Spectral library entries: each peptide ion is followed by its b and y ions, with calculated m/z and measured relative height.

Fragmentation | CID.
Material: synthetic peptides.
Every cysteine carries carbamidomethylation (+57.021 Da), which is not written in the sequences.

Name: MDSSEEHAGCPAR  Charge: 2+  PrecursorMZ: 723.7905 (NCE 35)
1272.462 ... 6% = b12,
1201.425 ... 3% = b11,
1200.506 ... 2% = y11,
1113.474 ... 4% = y10,
1104.372 ... 17% = b10,
1026.442 ... 9% = y9,
944.341 ... 6% = b9,
897.400 ... 22% = y8,
887.320 ... 20% = b8,
816.283 ... 19% = b7,
768.357 ... 39% = y7,
679.224 ... 8% = b6,
658.270 ... 10% = y12(2+),
636.735 ... 3% = b12(2+),
631.298 ... 45% = y6,
601.216 ... 100% = b11(2+),
560.261 ... 49% = y5,
557.241 ... 15% = y10(2+),
552.690 ... 2% = b10(2+),
550.181 ... 3% = b5,
513.725 ... 3% = y9(2+),
503.239 ... 10% = y4,
449.203 ... 3% = y8(2+),
421.139 ... 1% = b4,
384.682 ... 3% = y7(2+),
343.209 ... 19% = y3,
247.075 ... 2% = b2

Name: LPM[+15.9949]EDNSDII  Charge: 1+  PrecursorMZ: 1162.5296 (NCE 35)
1049.446 ... 21% = y9,
1031.435 ... 100% = b9,
952.393 ... 9% = y8,
918.351 ... 92% = b8,
805.357 ... 30% = y7,
803.324 ... 10% = b7,
716.292 ... 16% = b6,
676.315 ... 3% = y6,
602.249 ... 20% = b5,
561.288 ... 2% = y5,
487.222 ... 5% = b4

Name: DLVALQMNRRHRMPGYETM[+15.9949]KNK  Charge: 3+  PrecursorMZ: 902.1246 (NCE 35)
1214.554 ... 5% = y10,
1034.520 ... 14% = b17(2+),
885.450 ... 10% = b8,
859.956 ... 100% = b14(2+),
832.411 ... 71% = y13(2+),
745.910 ... 10% = b12(2+)

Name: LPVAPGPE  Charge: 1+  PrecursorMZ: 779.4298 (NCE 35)
666.346 ... 6% = y7,
632.377 ... 1% = b7,
535.324 ... 8% = b6,
478.302 ... 2% = b5,
470.225 ... 26% = y5,
399.187 ... 100% = y4,
381.250 ... 5% = b4,
302.135 ... 9% = y3,
245.113 ... 19% = y2

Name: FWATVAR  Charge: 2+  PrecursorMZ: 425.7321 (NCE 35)
703.389 ... 3% = y6,
517.309 ... 100% = y5,
506.240 ... 2% = b4,
446.272 ... 15% = y4,
405.192 ... 8% = b3,
352.198 ... 1% = y6(2+),
345.224 ... 4% = y3,
334.155 ... 57% = b2,
246.156 ... 2% = y2,
175.119 ... 6% = y1

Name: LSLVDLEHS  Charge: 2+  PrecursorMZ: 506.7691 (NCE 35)
907.488 ... 2% = b8,
899.447 ... 18% = y8,
812.415 ... 76% = y7,
770.429 ... 3% = b7,
699.331 ... 79% = y6,
641.387 ... 4% = b6,
600.262 ... 100% = y5,
528.303 ... 8% = b5,
485.235 ... 19% = y4,
454.248 ... 38% = b8(2+),
450.227 ... 6% = y8(2+),
413.276 ... 25% = b4,
406.711 ... 32% = y7(2+),
372.151 ... 9% = y3,
314.207 ... 15% = b3,
300.635 ... 5% = y5(2+),
243.109 ... 6% = y2,
201.123 ... 26% = b2

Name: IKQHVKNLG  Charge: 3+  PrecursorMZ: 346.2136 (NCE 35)
667.389 ... 2% = y6,
530.330 ... 9% = y5,
507.304 ... 4% = b4,
481.301 ... 13% = b8(2+),
462.275 ... 100% = y8(2+),
431.261 ... 15% = y4,
424.759 ... 15% = b7(2+),
398.227 ... 9% = y7(2+),
367.737 ... 3% = b6(2+),
334.198 ... 5% = y6(2+),
303.690 ... 6% = b5(2+),
303.166 ... 2% = y3,
265.668 ... 5% = y5(2+),
254.156 ... 7% = b4(2+),
242.186 ... 3% = b2,
189.123 ... 2% = y2

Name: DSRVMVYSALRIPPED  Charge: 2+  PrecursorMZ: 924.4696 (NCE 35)
1489.772 ... 2% = y13,
1391.746 ... 2% = b12,
1390.703 ... 2% = y12,
1278.662 ... 1% = b11,
1259.663 ... 3% = y11,
1160.595 ... 5% = y10,
1122.561 ... 2% = b10,
1009.477 ... 2% = b9,
997.531 ... 3% = y9,
910.499 ... 3% = y8,
866.956 ... 100% = y15(2+),
857.951 ... 38% = b15(2+),
851.408 ... 2% = b7,
839.462 ... 4% = y7,
823.440 ... 4% = y14(2+),
793.430 ... 3% = b14(2+),
745.390 ... 2% = y13(2+),
744.903 ... 2% = b13(2+),
726.378 ... 4% = y6,
696.377 ... 4% = b12(2+),
688.345 ... 2% = b6,
639.835 ... 5% = b11(2+),
458.236 ... 2% = b4,
457.193 ... 8% = y4,
360.140 ... 1% = y3,
359.167 ... 1% = b3

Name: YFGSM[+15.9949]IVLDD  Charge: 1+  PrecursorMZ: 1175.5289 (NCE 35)
1042.491 ... 100% = b9,
1012.466 ... 3% = y9,
927.464 ... 78% = b8,
865.397 ... 8% = y8,
814.380 ... 83% = b7,
808.376 ... 2% = y7,
721.344 ... 3% = y6,
715.312 ... 27% = b6,
602.228 ... 6% = b5,
574.308 ... 4% = y5,
368.160 ... 1% = b3

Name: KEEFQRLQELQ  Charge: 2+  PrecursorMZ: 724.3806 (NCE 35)
1319.659 ... 11% = y10,
1301.685 ... 12% = b10,
1190.616 ... 14% = y9,
1188.601 ... 10% = b9,
1061.574 ... 13% = y8,
1059.558 ... 16% = b8,
931.500 ... 14% = b7,
914.505 ... 7% = y7,
818.416 ... 7% = b6,
786.447 ... 8% = y6,
662.314 ... 3% = b5,
660.333 ... 6% = y10(2+),
651.346 ... 100% = b10(2+),
630.346 ... 2% = y5,
595.812 ... 12% = y9(2+),
594.804 ... 26% = b9(2+),
534.256 ... 2% = b4,
531.291 ... 3% = y8(2+),
530.283 ... 4% = b8(2+),
517.262 ... 2% = y4,
466.253 ... 2% = b7(2+),
457.756 ... 1% = y7(2+),
389.203 ... 2% = y3,
387.187 ... 2% = b3,
260.160 ... 4% = y2,
258.145 ... 3% = b2

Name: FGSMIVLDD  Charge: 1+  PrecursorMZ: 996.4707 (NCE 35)
863.433 ... 100% = b8,
849.402 ... 3% = y8,
792.381 ... 6% = y7,
748.406 ... 89% = b7,
705.349 ... 3% = y6,
635.322 ... 77% = b6,
574.308 ... 7% = y5,
536.254 ... 28% = b5,
461.224 ... 3% = y4,
423.170 ... 4% = b4,
362.156 ... 1% = y3,
292.129 ... 2% = b3

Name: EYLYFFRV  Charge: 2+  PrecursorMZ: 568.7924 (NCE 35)
863.397 ... 4% = b6,
844.472 ... 28% = y6,
731.388 ... 83% = y5,
716.329 ... 7% = b5,
568.324 ... 2% = y4,
510.253 ... 41% = b7(2+),
504.271 ... 2% = y7(2+),
422.739 ... 20% = y6(2+),
421.256 ... 100% = y3,
406.197 ... 19% = b3,
366.197 ... 4% = y5(2+),
293.113 ... 19% = b2,
274.187 ... 33% = y2

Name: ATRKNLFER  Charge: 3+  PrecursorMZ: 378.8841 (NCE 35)
678.357 ... 6% = y5,
571.331 ... 8% = b5,
564.314 ... 39% = y4,
532.304 ... 33% = y8(2+),
481.780 ... 25% = y7(2+),
480.767 ... 8% = b8(2+),
457.288 ... 31% = b4,
451.230 ... 100% = y3,
416.245 ... 14% = b7(2+),
403.730 ... 3% = y6(2+),
342.711 ... 42% = b6(2+),
339.682 ... 3% = y5(2+),
329.193 ... 50% = b3,
304.162 ... 39% = y2,
286.169 ... 33% = b5(2+),
282.661 ... 6% = y4(2+),
226.119 ... 3% = y3(2+),
175.119 ... 17% = y1

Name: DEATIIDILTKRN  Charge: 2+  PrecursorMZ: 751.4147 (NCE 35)
1257.753 ... 4% = y11,
1186.715 ... 8% = y10,
1085.573 ... 23% = b10,
984.525 ... 12% = b9,
972.584 ... 62% = y8,
871.441 ... 15% = b8,
859.500 ... 81% = y7,
758.357 ... 8% = b7,
744.473 ... 81% = y6,
685.388 ... 38% = b12(2+),
643.330 ... 8% = b6,
631.389 ... 88% = y5,
629.380 ... 100% = y11(2+),
607.337 ... 12% = b11(2+),
593.861 ... 42% = y10(2+),
530.246 ... 27% = b5,
518.305 ... 38% = y4,
486.795 ... 15% = y8(2+),
417.162 ... 46% = b4,
316.114 ... 31% = b3,
289.162 ... 12% = y2,
245.077 ... 23% = b2